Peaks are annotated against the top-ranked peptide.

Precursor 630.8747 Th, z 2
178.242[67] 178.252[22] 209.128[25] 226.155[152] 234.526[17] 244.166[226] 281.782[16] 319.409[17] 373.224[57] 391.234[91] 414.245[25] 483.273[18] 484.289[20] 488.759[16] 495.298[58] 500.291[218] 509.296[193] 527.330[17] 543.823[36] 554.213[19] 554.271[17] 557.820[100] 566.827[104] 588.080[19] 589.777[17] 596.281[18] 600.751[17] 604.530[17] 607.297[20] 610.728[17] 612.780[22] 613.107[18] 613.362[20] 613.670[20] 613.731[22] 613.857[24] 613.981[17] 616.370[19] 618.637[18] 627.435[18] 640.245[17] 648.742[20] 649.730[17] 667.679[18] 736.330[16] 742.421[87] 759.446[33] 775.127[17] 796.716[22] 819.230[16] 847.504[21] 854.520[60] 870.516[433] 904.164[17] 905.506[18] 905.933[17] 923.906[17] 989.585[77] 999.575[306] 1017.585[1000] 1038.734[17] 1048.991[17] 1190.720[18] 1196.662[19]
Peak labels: 1017.585 b9, 870.516 b8, 999.575 b9-H2O, 244.166 y2, 500.291 b9-H2O++, 509.296 b9++, 226.155 y2-H2O, 557.820 b10++, 391.234 y3, 742.421 b7, 989.585 a9, 373.224 y3-H2O, 414.245 b4, 847.504 y7, 527.330 b5
Potential peptides:
  SVARLSQKFPK (confidence 0.99)
Modifications: none | Chemical formula: C57H97N17O15 | Intensity explained: 72% | Backbone bonds with an ion: 6 of 10 | From protein: Albumin (ALB, P02769) | Position in protein: 238-248 | Order taken from the database: S1-R4, S6-Q7

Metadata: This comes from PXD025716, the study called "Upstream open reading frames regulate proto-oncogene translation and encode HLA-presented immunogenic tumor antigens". The sample was sourced from Homo sapiens. Immunopeptidome study searching for HLA class I ligands derived from upstream open reading frames (uORFs) in malignant and benign tissues to find tumor-associated antigens. This deposit holds only benign CD34-enriched hematopoietic progenitor cells from five donors, each measured in 3 to 5 technical replicate injections. Experimental condition: material: CD34-enriched hematopoietic progenitor cells from mobilized blood; clinical group: benign (no hematological malignancy); extract: HLA class I peptides (W6/32 immunoaffinity); method: nano-LC-MS/MS, Orbitrap Fusion Lumos, CID, positive. No digest: the peptides were measured without adding a protease. The fragmentation method was CID.